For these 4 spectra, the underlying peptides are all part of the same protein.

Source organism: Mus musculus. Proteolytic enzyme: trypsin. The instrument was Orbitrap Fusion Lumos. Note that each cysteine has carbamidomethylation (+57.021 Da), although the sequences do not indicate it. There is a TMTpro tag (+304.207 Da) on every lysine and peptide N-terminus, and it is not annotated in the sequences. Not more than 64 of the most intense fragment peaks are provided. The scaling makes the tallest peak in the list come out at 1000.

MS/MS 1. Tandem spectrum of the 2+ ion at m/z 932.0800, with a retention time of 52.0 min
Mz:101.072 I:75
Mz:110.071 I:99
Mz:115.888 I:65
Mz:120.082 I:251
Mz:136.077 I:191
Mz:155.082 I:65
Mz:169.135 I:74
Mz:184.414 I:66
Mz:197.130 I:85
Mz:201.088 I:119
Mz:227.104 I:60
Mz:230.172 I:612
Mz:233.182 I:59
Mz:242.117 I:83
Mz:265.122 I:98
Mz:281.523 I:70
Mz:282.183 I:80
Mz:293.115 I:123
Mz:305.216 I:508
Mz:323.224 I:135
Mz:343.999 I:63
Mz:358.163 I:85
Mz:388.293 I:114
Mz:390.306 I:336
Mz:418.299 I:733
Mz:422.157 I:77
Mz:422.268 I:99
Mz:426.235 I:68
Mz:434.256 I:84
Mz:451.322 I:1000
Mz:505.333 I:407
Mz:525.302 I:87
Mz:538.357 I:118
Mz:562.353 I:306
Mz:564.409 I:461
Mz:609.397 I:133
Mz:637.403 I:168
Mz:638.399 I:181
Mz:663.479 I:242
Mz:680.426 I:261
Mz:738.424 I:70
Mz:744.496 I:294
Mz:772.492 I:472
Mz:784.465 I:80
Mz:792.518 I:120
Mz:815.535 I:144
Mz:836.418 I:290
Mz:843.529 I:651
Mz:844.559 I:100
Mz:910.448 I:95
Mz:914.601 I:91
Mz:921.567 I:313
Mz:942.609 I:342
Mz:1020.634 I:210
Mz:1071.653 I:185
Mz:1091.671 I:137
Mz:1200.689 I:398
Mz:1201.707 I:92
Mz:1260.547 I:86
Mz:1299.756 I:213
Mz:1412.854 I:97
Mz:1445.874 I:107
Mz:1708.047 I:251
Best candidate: LSGPLAVEEVLK
Match confidence: high
Runners-up: -
Annotated peaks:
* 451.322 = y(1)
* 418.299 = b(1)
* 843.529 = b(6)
* 305.216 = cleaved tag
* 772.492 = b(5)
* 564.409 = y(2)
* 505.333 = b(2)
* 1200.689 = b(9)
* 942.609 = b(7)
* 390.306 = a(1)
* 921.567 = y(5)
* 562.353 = b(3)
* 744.496 = a(5)
* 663.479 = y(3)
* 1299.756 = b(10)
* 1020.634 = y(6)
* 1071.653 = b(8)
* 815.535 = a(6)
* 1091.671 = y(7)
* 792.518 = y(4)
* 1445.874 = y(11)
* 1412.854 = b(11)
* 914.601 = a(7)
* 358.163 = int. VEE
* 242.117 = int. SGP
* 282.183 = int. PLA
* 155.082 = int. GP

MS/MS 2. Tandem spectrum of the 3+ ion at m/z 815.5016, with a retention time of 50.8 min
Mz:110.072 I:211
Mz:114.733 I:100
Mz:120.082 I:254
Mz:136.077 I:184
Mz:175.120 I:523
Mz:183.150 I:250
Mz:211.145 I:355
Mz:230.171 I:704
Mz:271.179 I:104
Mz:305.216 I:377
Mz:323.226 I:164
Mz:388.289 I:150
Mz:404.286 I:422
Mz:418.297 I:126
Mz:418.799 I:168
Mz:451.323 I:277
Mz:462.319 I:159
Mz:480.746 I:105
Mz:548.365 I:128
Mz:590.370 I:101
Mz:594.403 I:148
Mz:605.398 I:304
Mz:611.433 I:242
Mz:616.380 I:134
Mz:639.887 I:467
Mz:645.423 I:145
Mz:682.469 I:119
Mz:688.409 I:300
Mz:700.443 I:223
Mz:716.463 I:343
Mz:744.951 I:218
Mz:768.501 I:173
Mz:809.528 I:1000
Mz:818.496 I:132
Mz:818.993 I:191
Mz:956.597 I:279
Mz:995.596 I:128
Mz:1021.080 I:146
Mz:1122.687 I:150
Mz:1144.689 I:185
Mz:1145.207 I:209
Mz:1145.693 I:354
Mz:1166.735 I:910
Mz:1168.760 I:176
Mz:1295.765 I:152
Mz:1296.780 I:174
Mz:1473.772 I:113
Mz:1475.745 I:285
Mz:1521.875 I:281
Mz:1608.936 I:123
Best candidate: VKSPEEPLFPTPLLLR
Match confidence: high
Runners-up: -
Annotated peaks:
* 809.528 = y(7)
* 1166.735 = y(10)
* 175.120 = y(1)
* 639.887 = b(6)^2+
* 404.286 = b(1)
* 305.216 = cleaved tag
* 211.145 = int. PL
* 688.409 = b(7)^2+
* 1521.875 = y(13)
* 956.597 = y(8)
* 120.082 = imm. F
* 183.150 = int. PL-28
* 611.433 = y(5)
* 744.951 = b(8)^2+
* 818.993 = b(9)^2+ 13C
* 418.799 = b(2)^2+
* 462.319 = b(3)^2+
* 1295.765 = y(11)
* 594.403 = y(5)-17
* 818.496 = b(9)^2+
* 271.179 = y(2)-17

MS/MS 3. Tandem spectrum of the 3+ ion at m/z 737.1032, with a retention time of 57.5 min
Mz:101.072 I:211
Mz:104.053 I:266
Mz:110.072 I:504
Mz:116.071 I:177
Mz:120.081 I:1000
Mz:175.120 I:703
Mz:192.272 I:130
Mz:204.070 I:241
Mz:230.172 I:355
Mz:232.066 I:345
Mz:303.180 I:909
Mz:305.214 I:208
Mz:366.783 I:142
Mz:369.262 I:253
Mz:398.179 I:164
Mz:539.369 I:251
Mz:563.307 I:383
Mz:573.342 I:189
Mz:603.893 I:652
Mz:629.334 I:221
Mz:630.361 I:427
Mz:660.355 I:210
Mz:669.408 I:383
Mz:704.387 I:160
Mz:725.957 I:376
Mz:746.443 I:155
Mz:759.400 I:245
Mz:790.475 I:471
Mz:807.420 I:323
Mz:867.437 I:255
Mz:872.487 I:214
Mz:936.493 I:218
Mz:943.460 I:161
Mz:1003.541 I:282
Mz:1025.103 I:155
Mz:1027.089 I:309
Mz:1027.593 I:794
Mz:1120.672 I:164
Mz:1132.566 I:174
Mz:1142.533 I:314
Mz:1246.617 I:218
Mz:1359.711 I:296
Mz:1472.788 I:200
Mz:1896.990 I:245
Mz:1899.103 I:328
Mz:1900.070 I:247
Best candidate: KILNEMLEVVEQR
Match confidence: high
Runners-up: -
Annotated peaks:
* 303.180 = y(2)
* 175.120 = y(1)
* 603.893 = b(5)^2+
* 790.475 = b(8)^2+
* 630.361 = y(5)
* 669.408 = b(6)^2+
* 725.957 = b(7)^2+
* 1359.711 = y(11)
* 1003.541 = y(8)
* 104.053 = imm. M
* 369.262 = b(1)^2+
* 539.369 = b(4)^2+
* 759.400 = y(6)
* 1246.617 = y(10)
* 872.487 = y(7)
* 101.072 = imm. Q
* 305.214 = cleaved tag
* 1472.788 = y(12)
* 1132.566 = y(9)

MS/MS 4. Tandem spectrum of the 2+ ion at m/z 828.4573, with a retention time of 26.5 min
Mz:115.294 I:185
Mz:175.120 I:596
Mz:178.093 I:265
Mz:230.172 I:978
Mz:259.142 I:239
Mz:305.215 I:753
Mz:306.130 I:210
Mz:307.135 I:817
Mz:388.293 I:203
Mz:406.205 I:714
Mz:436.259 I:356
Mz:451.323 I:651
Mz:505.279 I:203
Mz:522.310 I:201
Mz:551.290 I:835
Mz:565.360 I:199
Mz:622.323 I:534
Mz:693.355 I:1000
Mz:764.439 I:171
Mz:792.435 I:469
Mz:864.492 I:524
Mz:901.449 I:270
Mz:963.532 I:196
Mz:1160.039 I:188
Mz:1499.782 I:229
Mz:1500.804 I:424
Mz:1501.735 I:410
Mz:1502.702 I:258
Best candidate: MDAAVGNQNK
Match confidence: high
Runners-up: -
Annotated peaks:
* 693.355 = b(4)
* 551.290 = b(2)
* 305.215 = cleaved tag
* 451.323 = y(1)
* 622.323 = b(3)
* 864.492 = y(5)
* 792.435 = b(5)
* 436.259 = b(1)
* 565.360 = y(2)
* 764.439 = a(5)

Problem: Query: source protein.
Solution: [F-actin]-monooxygenase MICAL3 (Mical3, Q8CJ19).